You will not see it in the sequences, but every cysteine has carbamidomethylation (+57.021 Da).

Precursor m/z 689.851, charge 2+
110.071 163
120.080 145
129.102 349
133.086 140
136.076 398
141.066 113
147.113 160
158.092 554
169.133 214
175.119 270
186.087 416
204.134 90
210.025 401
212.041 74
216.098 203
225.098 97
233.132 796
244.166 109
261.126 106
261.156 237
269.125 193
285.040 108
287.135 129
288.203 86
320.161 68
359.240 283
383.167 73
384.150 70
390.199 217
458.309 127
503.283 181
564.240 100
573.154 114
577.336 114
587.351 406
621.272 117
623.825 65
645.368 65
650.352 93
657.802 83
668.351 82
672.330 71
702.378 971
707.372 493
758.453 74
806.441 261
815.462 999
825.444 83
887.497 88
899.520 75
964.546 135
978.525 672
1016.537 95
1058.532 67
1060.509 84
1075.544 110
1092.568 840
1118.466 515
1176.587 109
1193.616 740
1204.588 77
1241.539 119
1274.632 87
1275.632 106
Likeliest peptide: NATNYLDEVALR (99%)
Molecular formula: C59H95N17O21
Monoisotopic mass: 1377.6888 Da
Explained intensity: 54%
Bonds covered: 10 of 11
Observed mass: 1377.687 Da
Order not shown by the fragments: N1-A2
Assigned peaks:
mz,ion
136.076,imm(Y)
158.092,a2
175.119,y1
186.087,b2
216.098,TN internal
269.125,b3-H2O
287.135,b3
288.203,y2
359.240,y3
383.167,b4-H2O
384.150,b4-NH3
458.309,y4
564.240,b5
587.351,y5
623.825,y11-H2O 2+
702.378,y6
815.462,y7
978.525,y8
1075.544,y9-NH3
1092.568,y9
1176.587,y10-NH3
1193.616,y10
1204.588,b11

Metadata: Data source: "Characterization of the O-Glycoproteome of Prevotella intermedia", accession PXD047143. Species of origin: Prevotella intermedia ATCC 25611 = DSM 20706. The sample: strain: ATCC 25611. enzyme=trypsin. Tandem mass spectra were obtained on Orbitrap Fusion Lumos.